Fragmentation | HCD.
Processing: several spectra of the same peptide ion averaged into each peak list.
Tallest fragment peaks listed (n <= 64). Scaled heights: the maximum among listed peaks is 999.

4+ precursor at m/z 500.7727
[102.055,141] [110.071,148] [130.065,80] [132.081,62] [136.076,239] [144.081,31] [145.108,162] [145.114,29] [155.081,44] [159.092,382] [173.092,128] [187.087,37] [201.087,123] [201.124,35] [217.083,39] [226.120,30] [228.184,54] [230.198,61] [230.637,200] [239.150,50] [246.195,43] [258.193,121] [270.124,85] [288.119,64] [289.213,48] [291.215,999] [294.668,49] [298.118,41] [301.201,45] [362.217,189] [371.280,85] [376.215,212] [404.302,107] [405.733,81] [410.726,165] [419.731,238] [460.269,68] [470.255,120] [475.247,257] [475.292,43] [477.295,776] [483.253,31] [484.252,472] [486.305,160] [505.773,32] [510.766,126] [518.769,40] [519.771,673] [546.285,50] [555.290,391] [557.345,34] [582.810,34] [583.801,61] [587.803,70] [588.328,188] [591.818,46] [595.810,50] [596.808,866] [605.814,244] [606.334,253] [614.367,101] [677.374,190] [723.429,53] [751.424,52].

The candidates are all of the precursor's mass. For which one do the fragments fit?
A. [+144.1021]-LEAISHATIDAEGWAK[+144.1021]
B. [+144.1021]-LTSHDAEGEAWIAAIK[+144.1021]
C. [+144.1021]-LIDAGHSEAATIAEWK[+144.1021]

Select C ([+144.1021]-LIDAGHSEAATIAEWK[+144.1021]). The number of matched b and y ions is 3 for A, 3 for B and 17 for C.

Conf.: 99%
Peak assignments:
m/z 102.055: imm E
m/z 110.071: imm H
m/z 145.108: whole tag
m/z 155.081: AT-H2O internal
m/z 159.092: imm W
m/z 173.092: AT internal
m/z 201.087: EA internal
m/z 217.083: SE internal
m/z 230.198: a1
m/z 230.637: y2-NH3^2
m/z 239.150: y2^2
m/z 258.193: b1
m/z 288.119: SEA internal
m/z 291.215: y1
m/z 294.668: y3-H2O^2
m/z 371.280: b2
m/z 376.215: b6^2
m/z 410.726: b7-H2O^2
m/z 419.731: b7^2
m/z 460.269: y2-NH3
m/z 475.247: b8-H2O^2
m/z 477.295: y2
m/z 484.252: b8^2
m/z 486.305: b3
m/z 510.766: b9-H2O^2
m/z 519.771: b9^2
m/z 546.285: b10-H2O^2
m/z 555.290: b10^2
m/z 557.345: b4
m/z 588.328: y3-H2O
m/z 596.808: b11-H2O^2
m/z 605.814: b11^2
m/z 606.334: y3
m/z 614.367: b5
m/z 677.374: y4
m/z 723.429: a6
m/z 751.424: b6